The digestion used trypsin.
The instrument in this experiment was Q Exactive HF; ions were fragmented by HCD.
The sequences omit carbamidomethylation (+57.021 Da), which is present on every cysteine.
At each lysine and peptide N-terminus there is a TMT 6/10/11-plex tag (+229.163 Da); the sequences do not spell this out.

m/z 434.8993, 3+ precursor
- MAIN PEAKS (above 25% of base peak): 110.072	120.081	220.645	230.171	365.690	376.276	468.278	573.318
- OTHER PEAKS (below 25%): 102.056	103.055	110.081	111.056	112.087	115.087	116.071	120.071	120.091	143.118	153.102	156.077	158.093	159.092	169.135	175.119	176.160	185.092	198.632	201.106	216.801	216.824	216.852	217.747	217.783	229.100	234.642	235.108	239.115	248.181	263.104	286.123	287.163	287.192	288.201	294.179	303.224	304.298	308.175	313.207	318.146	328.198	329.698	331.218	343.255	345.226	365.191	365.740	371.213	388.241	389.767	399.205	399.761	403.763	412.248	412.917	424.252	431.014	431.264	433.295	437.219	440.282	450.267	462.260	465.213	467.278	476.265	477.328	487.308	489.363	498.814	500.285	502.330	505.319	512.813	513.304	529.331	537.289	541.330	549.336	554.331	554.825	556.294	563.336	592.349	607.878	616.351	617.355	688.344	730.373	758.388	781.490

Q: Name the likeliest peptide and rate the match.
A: THFDPMGIR - 99%

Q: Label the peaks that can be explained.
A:
- 120.081: immonium F
- 573.318: y5
- 468.278: b2
- 110.072: immonium H
- 365.690: b4^2
- 230.171: tag ion
- 175.119: y1
- 476.265: y4
- 234.642: b2^2
- 331.218: b1
- 345.226: y3
- 287.163: y5^2
- 730.373: b4
- 440.282: a2
- 556.294: y5-NH3
- 263.104: internal-FD
- 450.267: b2-H2O
- 201.106: internal-PM-CO
- 286.123: internal-PMG
- 688.344: y6
- 158.093: y1-NH3
- 328.198: y3-NH3
- 308.175: b3^2
- 229.100: internal-PM
- 112.087: immonium R-NH3
- 235.108: internal-FD-CO
- 399.205: internal-PMGI
- 303.224: a1
- 288.201: y2

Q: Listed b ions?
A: b1, b2, b3 and b4.

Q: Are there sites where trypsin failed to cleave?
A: No missed sites.

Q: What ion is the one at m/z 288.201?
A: m/z: 288.201 | Ion: y2 | Description: the last 2 residues (IR), charge 1+